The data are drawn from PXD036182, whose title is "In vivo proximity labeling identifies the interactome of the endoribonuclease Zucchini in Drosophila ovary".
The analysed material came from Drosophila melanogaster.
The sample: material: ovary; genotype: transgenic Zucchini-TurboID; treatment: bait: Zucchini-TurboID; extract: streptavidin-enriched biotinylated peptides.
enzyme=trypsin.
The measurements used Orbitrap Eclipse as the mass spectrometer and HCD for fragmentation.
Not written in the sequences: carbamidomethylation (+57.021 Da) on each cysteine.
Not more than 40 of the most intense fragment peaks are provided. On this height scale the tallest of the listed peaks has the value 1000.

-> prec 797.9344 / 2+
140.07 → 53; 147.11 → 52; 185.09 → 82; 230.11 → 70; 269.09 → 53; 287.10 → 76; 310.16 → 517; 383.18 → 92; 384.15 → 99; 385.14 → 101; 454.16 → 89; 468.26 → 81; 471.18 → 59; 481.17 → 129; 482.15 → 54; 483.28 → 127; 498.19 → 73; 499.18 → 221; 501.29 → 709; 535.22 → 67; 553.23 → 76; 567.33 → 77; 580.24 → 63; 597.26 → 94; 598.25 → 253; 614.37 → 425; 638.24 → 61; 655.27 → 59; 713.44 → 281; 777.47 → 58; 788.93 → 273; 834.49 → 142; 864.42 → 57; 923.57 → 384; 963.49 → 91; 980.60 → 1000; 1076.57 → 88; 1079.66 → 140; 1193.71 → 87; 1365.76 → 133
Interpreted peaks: y1 +K = 147.11, y2 +K[Biotin] = 501.29, y3 +I = 614.37, y4 +V = 713.44, y6 +PI = 923.57, y7 +G = 980.60, y8 +V = 1079.66, y9 +N = 1193.71, y11 +GD = 1365.76, b2 +QT = 230.11, y2-H2O = 483.28, b4-H2O = 384.15, b4-NH3 = 385.14, b5-H2O = 498.19, b5-NH3 = 499.18, b6-H2O = 597.26, b6-NH3 = 598.25, b7-NH3 = 655.27, b9-H2O = 864.42, b10-H2O = 963.49, b11-H2O = 1076.57, parent-H2O 2+ = 788.93, int(GDN) = 287.10, int(IK[Biotin]) = 468.26, int(VIK[Biotin]) = 567.33, int(PIVIK[Biotin]) = 777.47
Peptide matches: {"QTGDNVGPIVIK[Biotin]K": "90%"}
Mods: biotinylation on K12; Formula: C70H119N19O21S; Calculated monoisotopic mass: 1593.8549 Da; Explained intensity: 77%; Residues the ladder does not order: Q1-T2, G3-D4, P8-I9